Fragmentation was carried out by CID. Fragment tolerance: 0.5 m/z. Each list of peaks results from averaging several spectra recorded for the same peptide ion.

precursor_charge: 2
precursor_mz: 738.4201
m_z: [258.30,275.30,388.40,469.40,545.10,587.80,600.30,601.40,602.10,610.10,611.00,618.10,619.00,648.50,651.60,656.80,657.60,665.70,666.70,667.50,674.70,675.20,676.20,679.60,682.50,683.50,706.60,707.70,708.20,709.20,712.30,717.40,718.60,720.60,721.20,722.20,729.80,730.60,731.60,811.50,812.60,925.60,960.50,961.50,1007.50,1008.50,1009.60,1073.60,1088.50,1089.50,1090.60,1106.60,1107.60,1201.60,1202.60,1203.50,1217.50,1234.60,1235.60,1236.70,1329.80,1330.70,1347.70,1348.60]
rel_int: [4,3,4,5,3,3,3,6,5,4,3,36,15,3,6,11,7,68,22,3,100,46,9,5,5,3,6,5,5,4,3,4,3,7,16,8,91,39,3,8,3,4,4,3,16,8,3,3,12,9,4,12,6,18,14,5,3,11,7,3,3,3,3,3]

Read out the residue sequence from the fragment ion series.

Given a precursor m/z of 738.4201 and a charge of 2+, the neutral mass equals 1474.826 Da.

Stepping through the y ions from the C-terminus, beginning from water plus a proton (19.018):
y 1007.50: +988.48 = a stretch of undetermined residues
y 1106.60: +99.10 = V
y 1234.60: +128.00 = a gap (could be K/Q, or A + G, in either order)
y 1347.70: +113.10 = L/I
Interval from the last y ion to the full peptide (MH+): 128.13 = K/Q

b series from the N-terminal end, starting value H+ (1.007):
b 469.40: +468.39 = a stretch of undetermined residues
b 682.50: +213.10 = a gap (could be G + R, or N + V, in either order)
b 811.50: +129.00 = E
b 925.60: +114.10 = N
b 1088.50: +162.90 = Y
b 1201.60: +113.10 = L/I
The last b ion falls 256.22 short of MH+ minus water, which corresponds to perhaps K/Q + K/Q

Partial sequence: (K/Q)L[128.00 Da]V[213.10 Da]ENYL[256.22 Da]. Any L could be I.

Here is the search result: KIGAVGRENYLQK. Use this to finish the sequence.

GA weighs 128.059, for the gap of 128.00.
GR weighs 213.123, for the gap of 213.10.
QK weighs 256.154, for the gap of 256.22.
Its calculated mass is 1474.826 Da, and the precursor gives 1474.826.

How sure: 99%
Peak identities:
ion	m/z
y8	1007.50
y9	1106.60
y11	1234.60
y11^2	618.10
y12	1347.70
y12^2	674.70
b5	469.40
b7	682.50
b8	811.50
b9	925.60
b10	1088.50
b11	1201.60
y12-NH3	1330.70
b12^2 or y12-H2O^2	665.70
precursor-H2O^2	729.80
b7 M+1	683.50
b8 M+1	812.60
y8 M+1	1008.50
y9 M+1	1107.60
b11 M+1	1202.60
y11 M+1	1235.60
y12 M+1	1348.60